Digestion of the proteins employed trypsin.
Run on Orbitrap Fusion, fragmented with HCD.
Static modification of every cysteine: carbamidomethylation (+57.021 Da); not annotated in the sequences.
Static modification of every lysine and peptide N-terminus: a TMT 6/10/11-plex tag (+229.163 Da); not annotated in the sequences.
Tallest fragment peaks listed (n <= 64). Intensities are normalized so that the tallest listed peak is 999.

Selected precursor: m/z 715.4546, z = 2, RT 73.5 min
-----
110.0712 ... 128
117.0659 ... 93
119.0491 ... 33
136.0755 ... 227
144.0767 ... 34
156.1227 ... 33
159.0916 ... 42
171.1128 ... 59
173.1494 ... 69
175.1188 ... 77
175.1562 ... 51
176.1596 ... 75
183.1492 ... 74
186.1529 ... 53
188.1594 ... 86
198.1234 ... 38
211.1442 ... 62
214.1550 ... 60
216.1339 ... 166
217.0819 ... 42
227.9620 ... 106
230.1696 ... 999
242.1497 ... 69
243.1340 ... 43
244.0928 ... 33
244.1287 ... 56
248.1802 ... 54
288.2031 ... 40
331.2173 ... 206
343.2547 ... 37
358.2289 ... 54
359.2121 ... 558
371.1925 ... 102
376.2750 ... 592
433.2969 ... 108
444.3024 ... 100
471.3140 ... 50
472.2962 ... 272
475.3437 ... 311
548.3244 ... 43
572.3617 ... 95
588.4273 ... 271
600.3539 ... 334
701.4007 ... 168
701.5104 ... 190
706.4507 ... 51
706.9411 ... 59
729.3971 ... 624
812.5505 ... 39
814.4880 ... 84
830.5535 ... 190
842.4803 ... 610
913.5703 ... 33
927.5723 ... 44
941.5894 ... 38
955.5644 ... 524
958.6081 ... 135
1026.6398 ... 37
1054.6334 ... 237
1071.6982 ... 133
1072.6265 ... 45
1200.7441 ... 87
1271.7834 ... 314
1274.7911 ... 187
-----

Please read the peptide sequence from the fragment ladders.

Taking the precursor at m/z 715.4546 with its charge of 2+, we get a neutral mass of 1428.895 Da.

Stepping through the y ions from the C-terminus, beginning from water plus a proton (19.018):
y1 376.2750: +357.2572 = K(+229.16)
y2 475.3437: +99.0687 = V
y3 588.4273: +113.0836 = L/I
y4 701.5104: +113.0831 = L/I
y5 830.5535: +129.0431 = E
y6 958.6081: +128.0546 = Q
y7 1071.6982: +113.0901 = L/I
Beyond the last y ion, up to the whole peptide (MH+): 358.20 = E with the terminal +229.16

b series | from N-terminus | start H+ (1.007):
b1 359.2121: +358.2048 = E with the terminal +229.16
b2 472.2962: +113.0841 = L/I
b3 600.3539: +128.0577 = Q
b4 729.3971: +129.0432 = E
b5 842.4803: +113.0832 = L/I
b6 955.5644: +113.0841 = L/I
b7 1054.6334: +99.0690 = V
What remains between the final b ion and the whole peptide (MH+, less water)? 357.26 = K(+229.16)

Answer: the peptide is ELQELLVK, with calculated mass 1428.896 Da. The ladders do not distinguish L from I.

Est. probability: 99%
Annotation: 214.1550: internal LQ-CO, 230.1696: whole tag, 242.1497: internal LQ, 243.1340: internal EL, 331.2173: a1, 359.2121: b1, 371.1925: internal LQE, 376.2750: y1, 444.3024: a2, 472.2962: b2, 475.3437: y2, 572.3617: a3, 588.4273: y3, 600.3539: b3, 701.4007: a4, 701.5104: y4, 706.4507: parent-H2O^2, 706.9411: parent-NH3^2, 729.3971: b4, 812.5505: y5-H2O, 814.4880: a5, 830.5535: y5, 842.4803: b5, 927.5723: a6, 941.5894: y6-NH3, 955.5644: b6, 958.6081: y6, 1026.6398: a7, 1054.6334: b7, 1071.6982: y7